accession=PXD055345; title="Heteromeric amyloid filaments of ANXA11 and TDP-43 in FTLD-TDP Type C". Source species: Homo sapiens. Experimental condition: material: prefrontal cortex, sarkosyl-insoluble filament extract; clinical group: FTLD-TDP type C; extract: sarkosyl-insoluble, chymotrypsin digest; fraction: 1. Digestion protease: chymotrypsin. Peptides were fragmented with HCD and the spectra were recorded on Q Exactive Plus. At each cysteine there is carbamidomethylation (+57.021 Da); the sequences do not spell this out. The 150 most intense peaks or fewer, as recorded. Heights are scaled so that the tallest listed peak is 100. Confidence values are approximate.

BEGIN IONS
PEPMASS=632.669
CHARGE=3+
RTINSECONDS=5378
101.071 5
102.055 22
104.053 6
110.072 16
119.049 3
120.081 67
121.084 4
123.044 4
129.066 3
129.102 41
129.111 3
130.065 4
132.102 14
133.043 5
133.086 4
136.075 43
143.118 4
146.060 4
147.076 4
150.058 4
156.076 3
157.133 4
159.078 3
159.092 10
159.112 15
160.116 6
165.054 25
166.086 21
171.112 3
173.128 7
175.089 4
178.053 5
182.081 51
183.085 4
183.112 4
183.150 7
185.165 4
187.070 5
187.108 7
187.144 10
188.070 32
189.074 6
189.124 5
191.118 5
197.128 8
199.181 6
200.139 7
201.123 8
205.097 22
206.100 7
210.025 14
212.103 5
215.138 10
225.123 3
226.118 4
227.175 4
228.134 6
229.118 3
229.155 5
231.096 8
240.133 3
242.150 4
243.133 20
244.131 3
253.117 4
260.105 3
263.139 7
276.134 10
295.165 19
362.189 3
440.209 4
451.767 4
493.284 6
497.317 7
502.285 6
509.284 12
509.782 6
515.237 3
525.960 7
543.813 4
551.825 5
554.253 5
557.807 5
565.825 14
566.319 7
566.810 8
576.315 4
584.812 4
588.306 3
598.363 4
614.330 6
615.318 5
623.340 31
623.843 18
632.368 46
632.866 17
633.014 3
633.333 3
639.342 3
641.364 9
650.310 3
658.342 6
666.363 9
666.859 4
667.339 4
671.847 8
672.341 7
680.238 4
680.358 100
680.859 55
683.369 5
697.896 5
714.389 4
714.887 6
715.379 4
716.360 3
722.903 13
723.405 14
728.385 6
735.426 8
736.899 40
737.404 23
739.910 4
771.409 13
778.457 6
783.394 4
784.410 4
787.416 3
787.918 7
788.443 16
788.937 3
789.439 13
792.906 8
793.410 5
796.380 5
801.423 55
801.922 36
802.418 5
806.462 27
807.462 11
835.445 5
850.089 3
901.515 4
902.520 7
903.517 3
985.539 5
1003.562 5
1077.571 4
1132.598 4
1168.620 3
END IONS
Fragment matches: 182.081: y1 +Y, 295.165: y2 +L, 497.317: b4, 598.363: b5 +T, 735.426: b6 +H, 806.462: b7 +A, 509.284: b9 2+ +PN, 565.825: b10 2+ +L, 623.340: b11 2+ +D, 680.358: b12 2+ +N, 736.899: b13 2+ +I, 801.423: b14 2+ +E, 788.443: b7-H2O, 614.330: b11-H2O 2+, 671.847: b12-NH3 2+, 728.385: b13-NH3 2+, 792.906: b14-NH3 2+, 129.111: a1, 554.253: internal PNLDN, 667.339: internal PNLDNI, 102.055: imm. E, 110.072: imm. H, 136.075: imm. Y, 183.085: y1 M+1, 509.782: b9 2+ M+1, 623.843: b11 2+ M+1, 680.859: b12 2+ M+1, 737.404: b13 2+ M+1, 793.410: b14-NH3 2+ M+1, 801.922: b14 2+ M+1, 802.418: b14 2+ M+2, 807.462: b7 M+1
Sequences that fit:
1) RNIITHAPNLDNIELY (prob. 99%)
Formula: C84H134N24O26; Calculated mass: 1894.9901 Da; Explained intensity: 43%; Bonds covered: 11 of 15; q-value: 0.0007; Protein match: Protein NDRG2 (NDRG2, Q9UN36); Location: 218-233; Measured neutral mass: 1894.985 Da; Residues whose order the peaks leave open: R1-I4, P8-N9